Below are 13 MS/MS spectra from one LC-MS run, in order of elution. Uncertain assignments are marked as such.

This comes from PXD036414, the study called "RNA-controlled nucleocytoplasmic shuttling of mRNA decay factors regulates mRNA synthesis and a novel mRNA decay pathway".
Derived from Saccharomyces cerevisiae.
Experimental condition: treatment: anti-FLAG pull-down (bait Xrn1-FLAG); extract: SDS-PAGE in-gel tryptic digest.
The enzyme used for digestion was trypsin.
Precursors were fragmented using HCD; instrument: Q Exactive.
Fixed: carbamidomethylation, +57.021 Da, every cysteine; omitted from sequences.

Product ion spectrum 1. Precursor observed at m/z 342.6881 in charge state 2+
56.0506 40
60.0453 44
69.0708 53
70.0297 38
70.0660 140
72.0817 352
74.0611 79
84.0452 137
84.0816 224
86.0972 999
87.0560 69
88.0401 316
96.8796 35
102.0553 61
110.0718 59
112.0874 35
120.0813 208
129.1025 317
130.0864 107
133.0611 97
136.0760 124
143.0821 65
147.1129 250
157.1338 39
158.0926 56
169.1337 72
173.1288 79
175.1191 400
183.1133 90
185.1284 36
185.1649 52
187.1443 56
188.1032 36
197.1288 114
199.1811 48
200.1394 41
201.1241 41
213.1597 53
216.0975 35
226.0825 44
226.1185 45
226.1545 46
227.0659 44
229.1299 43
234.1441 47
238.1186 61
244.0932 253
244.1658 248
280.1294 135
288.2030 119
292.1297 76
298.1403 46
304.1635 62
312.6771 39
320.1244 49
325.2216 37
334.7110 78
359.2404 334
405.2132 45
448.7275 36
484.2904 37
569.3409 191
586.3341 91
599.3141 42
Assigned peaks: -
Suggested sequence: no reliable match

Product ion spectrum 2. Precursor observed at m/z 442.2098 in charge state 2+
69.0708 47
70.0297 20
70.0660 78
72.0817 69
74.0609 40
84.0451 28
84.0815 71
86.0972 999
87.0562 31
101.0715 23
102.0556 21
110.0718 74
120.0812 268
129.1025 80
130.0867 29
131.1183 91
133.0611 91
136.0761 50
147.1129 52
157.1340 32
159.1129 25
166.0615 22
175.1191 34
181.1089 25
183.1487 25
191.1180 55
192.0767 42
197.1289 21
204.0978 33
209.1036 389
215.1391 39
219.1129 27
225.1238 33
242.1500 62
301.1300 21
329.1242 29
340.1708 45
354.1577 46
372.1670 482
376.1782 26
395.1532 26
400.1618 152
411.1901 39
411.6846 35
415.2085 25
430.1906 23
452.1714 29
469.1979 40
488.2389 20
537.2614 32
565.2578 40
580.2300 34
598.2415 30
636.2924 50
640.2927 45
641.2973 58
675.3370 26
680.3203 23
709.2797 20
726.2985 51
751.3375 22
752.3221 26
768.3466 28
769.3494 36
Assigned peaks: -
Suggested sequence: not identified

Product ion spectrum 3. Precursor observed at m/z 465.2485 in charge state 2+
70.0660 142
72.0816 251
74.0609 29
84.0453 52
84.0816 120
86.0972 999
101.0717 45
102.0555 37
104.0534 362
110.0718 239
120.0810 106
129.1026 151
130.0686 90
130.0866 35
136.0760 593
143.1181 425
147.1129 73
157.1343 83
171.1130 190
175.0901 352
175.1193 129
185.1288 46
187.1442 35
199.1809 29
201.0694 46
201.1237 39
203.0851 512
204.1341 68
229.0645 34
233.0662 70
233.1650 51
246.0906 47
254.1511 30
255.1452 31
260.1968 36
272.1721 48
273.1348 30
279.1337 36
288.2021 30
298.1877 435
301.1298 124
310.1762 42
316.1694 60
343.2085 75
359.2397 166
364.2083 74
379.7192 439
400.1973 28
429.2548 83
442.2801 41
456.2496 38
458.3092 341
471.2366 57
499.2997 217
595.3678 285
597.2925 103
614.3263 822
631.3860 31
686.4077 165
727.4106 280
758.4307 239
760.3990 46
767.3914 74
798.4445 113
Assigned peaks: -
Suggested sequence: no reliable match

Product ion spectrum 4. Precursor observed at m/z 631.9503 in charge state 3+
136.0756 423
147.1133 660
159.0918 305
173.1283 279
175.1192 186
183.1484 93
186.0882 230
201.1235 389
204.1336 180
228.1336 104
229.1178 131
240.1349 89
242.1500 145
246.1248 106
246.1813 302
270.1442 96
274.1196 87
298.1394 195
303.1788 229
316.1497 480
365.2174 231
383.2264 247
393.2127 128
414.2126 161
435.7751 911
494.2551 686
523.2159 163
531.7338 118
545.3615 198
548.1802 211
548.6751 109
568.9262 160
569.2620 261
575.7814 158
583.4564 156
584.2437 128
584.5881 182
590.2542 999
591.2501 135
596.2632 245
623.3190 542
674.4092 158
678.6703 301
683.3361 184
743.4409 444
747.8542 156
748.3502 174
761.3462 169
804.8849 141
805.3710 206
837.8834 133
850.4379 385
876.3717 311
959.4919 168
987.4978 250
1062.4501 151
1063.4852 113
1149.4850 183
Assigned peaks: -
Suggested sequence: unidentified

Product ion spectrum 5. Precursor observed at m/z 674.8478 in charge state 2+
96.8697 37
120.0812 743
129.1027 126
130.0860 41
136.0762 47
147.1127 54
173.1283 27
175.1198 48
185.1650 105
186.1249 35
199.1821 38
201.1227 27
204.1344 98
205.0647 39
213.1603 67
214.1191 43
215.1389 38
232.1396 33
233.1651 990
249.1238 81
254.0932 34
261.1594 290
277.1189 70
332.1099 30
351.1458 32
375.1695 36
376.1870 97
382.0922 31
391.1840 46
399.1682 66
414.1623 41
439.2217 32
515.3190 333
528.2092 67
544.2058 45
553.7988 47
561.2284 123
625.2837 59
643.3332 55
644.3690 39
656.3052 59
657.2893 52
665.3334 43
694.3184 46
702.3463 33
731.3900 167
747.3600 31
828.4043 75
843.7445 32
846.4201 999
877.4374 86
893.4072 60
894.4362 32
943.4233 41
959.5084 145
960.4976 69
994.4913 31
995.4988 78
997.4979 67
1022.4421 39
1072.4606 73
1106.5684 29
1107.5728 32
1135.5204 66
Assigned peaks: -
Suggested sequence: unidentified

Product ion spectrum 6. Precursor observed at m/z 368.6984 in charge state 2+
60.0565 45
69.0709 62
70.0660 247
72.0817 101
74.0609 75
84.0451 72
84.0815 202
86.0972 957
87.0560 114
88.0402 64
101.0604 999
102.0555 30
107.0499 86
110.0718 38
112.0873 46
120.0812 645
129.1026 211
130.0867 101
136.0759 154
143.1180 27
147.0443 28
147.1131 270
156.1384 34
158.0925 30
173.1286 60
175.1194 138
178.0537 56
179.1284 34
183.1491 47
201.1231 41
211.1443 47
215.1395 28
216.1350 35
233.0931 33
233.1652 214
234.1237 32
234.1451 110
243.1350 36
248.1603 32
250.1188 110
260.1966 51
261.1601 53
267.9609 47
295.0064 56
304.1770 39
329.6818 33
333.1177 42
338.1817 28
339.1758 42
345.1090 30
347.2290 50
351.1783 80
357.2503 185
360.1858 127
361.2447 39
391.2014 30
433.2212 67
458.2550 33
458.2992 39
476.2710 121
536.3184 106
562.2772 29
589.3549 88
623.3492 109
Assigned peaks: -
Suggested sequence: no reliable match

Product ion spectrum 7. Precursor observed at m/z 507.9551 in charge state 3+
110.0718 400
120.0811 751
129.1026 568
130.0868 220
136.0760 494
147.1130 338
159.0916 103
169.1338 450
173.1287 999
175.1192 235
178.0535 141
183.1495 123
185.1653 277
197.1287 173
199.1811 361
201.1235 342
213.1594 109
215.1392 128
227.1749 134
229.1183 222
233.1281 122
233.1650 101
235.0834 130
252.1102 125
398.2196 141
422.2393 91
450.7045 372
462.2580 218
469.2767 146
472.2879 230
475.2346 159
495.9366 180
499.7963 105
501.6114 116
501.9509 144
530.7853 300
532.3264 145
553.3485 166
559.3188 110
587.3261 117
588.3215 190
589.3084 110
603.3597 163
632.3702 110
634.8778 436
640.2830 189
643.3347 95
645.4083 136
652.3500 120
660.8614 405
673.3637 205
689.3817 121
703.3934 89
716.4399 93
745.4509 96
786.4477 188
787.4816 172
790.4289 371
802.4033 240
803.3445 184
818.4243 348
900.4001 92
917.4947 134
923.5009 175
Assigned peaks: 175.1192 y(1), 472.2879 y(4), 559.3188 y(5), 673.3637 y(6), 786.4477 y(7), 923.5009 y(8), 462.2580 y(8) 2+, 530.7853 y(9) 2+, 587.3261 y(10) 2+, 660.8614 y(11) 2+, 201.1235 b(2), 652.3500 y(11)-NH3 2+, 173.1287 a(2), 501.6114 parent-H2O 3+, 398.2196 internal-FIH, 110.0718 H immonium, 120.0811 F immonium
Suggested sequence: SIFIHHINSPISR picked at isotope +1 0.90
Theoretical neutral mass: 1519.8259 Da

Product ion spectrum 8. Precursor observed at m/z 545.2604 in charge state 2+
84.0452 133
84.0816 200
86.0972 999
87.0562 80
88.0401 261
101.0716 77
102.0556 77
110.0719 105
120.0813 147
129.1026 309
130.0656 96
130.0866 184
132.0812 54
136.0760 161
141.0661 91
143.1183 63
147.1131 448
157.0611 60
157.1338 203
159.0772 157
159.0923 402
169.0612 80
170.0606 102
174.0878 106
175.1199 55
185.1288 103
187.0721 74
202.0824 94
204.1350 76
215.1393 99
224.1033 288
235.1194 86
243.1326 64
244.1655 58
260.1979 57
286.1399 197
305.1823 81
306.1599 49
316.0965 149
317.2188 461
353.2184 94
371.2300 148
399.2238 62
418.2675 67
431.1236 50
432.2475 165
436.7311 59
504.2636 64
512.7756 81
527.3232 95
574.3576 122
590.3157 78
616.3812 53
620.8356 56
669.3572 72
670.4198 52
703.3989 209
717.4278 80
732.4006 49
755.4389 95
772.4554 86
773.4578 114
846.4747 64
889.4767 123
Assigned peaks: -
Suggested sequence: no peptide assigned

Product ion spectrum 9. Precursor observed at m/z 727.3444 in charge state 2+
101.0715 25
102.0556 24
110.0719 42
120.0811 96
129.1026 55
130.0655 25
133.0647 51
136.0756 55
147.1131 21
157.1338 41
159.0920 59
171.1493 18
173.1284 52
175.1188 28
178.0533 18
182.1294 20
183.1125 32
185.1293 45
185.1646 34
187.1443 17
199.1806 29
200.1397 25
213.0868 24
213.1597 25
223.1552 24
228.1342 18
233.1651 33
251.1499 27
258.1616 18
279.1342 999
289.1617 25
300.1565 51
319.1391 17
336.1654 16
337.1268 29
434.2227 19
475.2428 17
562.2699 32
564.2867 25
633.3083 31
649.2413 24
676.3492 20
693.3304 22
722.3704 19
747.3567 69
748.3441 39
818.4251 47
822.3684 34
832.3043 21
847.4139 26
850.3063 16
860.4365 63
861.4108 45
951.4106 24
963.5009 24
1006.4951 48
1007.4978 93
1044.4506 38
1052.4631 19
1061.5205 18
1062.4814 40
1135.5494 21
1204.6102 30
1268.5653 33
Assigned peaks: -
Suggested sequence: not identified

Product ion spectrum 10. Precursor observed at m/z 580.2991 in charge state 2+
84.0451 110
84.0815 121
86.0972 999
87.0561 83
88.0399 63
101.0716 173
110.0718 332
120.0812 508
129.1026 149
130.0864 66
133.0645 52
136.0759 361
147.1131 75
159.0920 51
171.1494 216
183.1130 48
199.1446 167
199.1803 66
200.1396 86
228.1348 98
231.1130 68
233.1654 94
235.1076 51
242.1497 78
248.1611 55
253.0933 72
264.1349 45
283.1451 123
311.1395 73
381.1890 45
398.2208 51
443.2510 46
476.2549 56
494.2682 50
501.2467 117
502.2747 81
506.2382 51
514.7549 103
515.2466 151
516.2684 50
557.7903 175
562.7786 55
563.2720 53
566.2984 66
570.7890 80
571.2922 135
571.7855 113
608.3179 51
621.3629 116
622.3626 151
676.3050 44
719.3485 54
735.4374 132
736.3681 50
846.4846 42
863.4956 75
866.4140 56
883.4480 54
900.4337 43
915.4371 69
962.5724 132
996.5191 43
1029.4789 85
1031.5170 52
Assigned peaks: 147.1131 y(1), 1031.5170 y(7), 719.3485 b(5), 866.4140 b(6), 129.1026 y(1)-H2O, 130.0864 y(1)-NH3, 398.2208 b(3)-CH4SO, 571.2922 parent-H2O 2+, 571.7855 parent-NH3 2+, 84.0451 E-H2O immonium, 84.0815 K-NH3 immonium, 120.0812 F immonium, 159.0920 W immonium
Suggested sequence: KWM[Oxidation]KEFFK 0.30; else QFDFPYITK picked at isotope +1 0.15
The fragments do not clearly separate these candidates.

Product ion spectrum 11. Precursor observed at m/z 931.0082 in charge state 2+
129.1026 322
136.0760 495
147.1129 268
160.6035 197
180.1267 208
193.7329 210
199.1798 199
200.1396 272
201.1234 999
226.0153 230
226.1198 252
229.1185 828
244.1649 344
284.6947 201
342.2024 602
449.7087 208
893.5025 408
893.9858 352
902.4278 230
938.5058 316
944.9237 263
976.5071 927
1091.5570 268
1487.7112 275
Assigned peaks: -
Suggested sequence: no peptide assigned

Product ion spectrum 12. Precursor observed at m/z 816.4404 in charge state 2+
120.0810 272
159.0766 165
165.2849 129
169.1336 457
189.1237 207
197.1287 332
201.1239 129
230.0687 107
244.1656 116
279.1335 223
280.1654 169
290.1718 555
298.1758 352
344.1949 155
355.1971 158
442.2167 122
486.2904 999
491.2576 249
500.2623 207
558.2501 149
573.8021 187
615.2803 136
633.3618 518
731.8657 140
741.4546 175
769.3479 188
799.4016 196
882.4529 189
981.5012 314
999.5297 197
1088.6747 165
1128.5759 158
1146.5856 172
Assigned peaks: -
Suggested sequence: unassigned

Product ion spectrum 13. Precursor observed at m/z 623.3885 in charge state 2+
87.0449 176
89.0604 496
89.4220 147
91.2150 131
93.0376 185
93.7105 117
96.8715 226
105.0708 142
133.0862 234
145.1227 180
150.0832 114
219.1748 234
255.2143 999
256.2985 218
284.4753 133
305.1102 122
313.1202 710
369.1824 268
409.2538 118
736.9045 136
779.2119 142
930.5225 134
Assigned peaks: -
Suggested sequence: unassigned